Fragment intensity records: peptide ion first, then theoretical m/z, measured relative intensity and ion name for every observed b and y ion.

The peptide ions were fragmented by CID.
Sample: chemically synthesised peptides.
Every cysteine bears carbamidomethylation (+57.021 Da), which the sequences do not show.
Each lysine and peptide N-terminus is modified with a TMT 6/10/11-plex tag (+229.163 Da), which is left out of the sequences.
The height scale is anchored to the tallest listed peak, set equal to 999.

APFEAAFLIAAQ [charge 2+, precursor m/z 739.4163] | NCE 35
289.15 375 y3
402.23 250 y4
515.32 250 y5
662.39 250 y6
674.37 125 b4
816.45 375 b6
963.51 375 b7
1076.60 500 b8
1189.68 999 b9
1260.72 500 b10
1331.76 500 b11

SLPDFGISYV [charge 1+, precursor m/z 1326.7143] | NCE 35
430.29 210 b2
527.34 10 b3
642.37 999 b4
685.36 20 y6
789.43 280 b5
846.46 549 b6
897.44 320 y8
959.54 829 b7
1010.52 130 y9
1046.57 450 b8
1209.64 440 b9

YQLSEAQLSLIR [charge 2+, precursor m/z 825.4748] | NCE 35
288.20 40 y2
365.23 240 y6++
393.23 599 b1
401.29 90 y3
488.32 180 y4
521.29 999 b2
565.33 10 y10++
601.40 180 y5
634.38 619 b3
721.41 450 b4
729.46 220 y6
800.50 879 y7
850.45 829 b5
921.49 420 b6
929.54 250 y8
1016.57 939 y9
1049.55 509 b7
1129.66 749 y10
1162.63 330 b8
1249.66 270 b9
1257.72 839 y11
1362.75 160 b10
1475.83 380 b11

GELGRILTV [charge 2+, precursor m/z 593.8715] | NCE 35
219.13 143 y2
287.19 71 b1
371.72 999 b5++
416.23 785 b2
484.81 785 b7++
529.32 285 b3
535.33 856 b8++
586.34 143 b4
658.42 285 y6
771.51 928 y7
900.55 143 y8
968.61 143 b7

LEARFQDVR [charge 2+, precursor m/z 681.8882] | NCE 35
274.19 559 y2
472.30 40 b2
545.30 20 b7++
664.34 30 y5
891.48 30 y7
1089.59 999 b7
1188.66 20 b8

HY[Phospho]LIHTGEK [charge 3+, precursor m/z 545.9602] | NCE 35
305.63 20 b2++
332.20 30 y4++
362.18 60 b3++
367.23 20 b1
376.28 270 y1
400.73 340 y5++
418.72 60 b4++
457.27 30 y6++
487.25 789 b5++
505.32 220 y2
513.81 999 y7++
537.77 250 b6++
562.34 559 y3
566.28 50 b7++
610.26 50 b2
630.80 180 b8++
635.33 40 y8++
663.39 779 y4
723.34 190 b3
800.45 70 y5
836.43 619 b4
973.49 20 b5